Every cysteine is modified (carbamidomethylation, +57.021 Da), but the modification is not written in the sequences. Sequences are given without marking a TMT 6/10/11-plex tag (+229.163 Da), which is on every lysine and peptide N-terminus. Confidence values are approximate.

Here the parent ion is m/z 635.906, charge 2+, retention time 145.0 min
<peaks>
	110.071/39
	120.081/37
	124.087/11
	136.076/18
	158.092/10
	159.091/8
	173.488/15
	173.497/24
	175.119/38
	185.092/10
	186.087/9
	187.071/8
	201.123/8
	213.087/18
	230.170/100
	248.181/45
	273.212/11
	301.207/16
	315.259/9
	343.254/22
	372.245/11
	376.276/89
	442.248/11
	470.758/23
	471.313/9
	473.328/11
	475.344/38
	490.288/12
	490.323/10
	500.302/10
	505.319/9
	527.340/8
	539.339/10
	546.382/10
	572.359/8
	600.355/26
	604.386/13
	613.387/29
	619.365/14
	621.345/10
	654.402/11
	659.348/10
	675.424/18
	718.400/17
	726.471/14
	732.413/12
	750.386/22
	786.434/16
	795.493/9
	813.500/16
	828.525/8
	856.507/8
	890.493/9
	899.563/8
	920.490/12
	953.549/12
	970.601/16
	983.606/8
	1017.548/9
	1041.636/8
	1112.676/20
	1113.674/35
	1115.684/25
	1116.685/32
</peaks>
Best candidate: AAAGLLSIGLR [99%]
PTMs: only the fixed ones
Elemental formula: C54[13C]4H104N15[15N]O15
Share of listed intensity explained: 26%
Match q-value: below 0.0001
Precursor neutral mass: 1269.797 Da
Order taken from the database: I8-G9
Interpreted peaks:
m/z 175.119: y1
m/z 828.525: y8
m/z 899.563: y9
m/z 970.601: y10
m/z 301.207: b1
m/z 372.245: b2
m/z 500.302: b4
m/z 613.387: b5
m/z 726.471: b6
m/z 813.500: b7
m/z 983.606: b9
m/z 158.092: y1-NH3
m/z 795.493: b7-H2O
m/z 273.212: a1
m/z 230.170: whole tag

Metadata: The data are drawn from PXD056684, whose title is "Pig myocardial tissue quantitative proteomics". Biological source: Sus scrofa domesticus. Experimental condition: strain: Large White; material: myocardial tissue. Cleaved with trypsin. The instrument in this experiment was Orbitrap Fusion; ions were fragmented by HCD.